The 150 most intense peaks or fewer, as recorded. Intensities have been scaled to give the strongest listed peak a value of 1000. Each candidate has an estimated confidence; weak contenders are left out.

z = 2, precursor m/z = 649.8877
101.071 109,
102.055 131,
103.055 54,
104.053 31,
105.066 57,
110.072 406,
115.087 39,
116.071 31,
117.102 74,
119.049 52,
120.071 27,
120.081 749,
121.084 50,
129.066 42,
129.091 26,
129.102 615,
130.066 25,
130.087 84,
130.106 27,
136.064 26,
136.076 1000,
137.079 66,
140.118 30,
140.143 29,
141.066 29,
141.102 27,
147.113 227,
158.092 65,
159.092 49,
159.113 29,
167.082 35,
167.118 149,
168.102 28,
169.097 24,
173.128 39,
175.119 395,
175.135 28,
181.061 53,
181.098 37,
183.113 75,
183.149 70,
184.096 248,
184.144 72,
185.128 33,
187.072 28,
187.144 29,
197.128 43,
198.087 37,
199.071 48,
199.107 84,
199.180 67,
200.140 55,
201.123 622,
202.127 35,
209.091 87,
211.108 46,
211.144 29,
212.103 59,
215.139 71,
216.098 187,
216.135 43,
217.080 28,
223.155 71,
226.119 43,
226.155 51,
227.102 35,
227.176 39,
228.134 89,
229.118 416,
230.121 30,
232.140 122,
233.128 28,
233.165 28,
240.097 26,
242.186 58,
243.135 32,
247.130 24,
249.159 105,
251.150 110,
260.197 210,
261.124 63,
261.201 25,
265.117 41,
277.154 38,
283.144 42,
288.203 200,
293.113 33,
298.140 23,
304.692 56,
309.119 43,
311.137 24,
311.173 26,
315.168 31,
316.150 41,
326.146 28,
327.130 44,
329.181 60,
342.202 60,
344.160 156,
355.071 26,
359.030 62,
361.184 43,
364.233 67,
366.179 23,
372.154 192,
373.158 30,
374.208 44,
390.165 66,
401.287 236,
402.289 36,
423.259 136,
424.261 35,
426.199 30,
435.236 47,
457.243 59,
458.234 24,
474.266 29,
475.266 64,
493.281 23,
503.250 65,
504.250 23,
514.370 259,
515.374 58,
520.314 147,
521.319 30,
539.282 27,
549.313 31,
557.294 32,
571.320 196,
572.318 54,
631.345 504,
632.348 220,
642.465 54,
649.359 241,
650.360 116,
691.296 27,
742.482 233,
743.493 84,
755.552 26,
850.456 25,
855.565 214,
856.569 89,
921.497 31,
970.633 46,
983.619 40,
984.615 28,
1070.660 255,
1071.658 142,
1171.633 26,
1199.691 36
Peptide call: VESQLK[Succinyl]ILIR (90%)
Molecular formula: C58H103N15O18
Monoisotopic mass: 1297.7606 Da
Precursor mass error: +0.2 ppm
Bond coverage: 9 of 9
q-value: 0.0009
From protein: Aspartate aminotransferase, mitochondrial (Got2, P05202)
Taxon: Mus musculus
Neutral mass: 1297.761 Da
Peak identities:
- 101.071: immonium Q
- 102.055: immonium E
- 158.092: y1-NH3
- 175.119: y1
- 201.123: a2
- 202.127: a2 iso1
- 211.108: b2-H2O
- 229.118: b2
- 230.121: b2 iso1
- 288.203: y2
- 298.140: b3-H2O
- 311.173: int SQL-H2O
- 316.150: b3
- 329.181: int SQL
- 401.287: y3
- 402.289: y3 iso1
- 426.199: b4-H2O
- 514.370: y4
- 515.374: y4 iso1
- 539.282: b5-H2O
- 557.294: b5
- 742.482: y5
- 855.565: y6
- 856.569: y6 iso1
- 983.619: y7
- 984.615: y7 iso1
- 1070.660: y8
- 1071.658: y8 iso1
- 1199.691: y9

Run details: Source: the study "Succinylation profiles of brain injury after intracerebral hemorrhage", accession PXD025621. Material from Mus musculus was analysed. Protein cleavage by trypsin. Instrument = Q Exactive HF; fragmentation = HCD.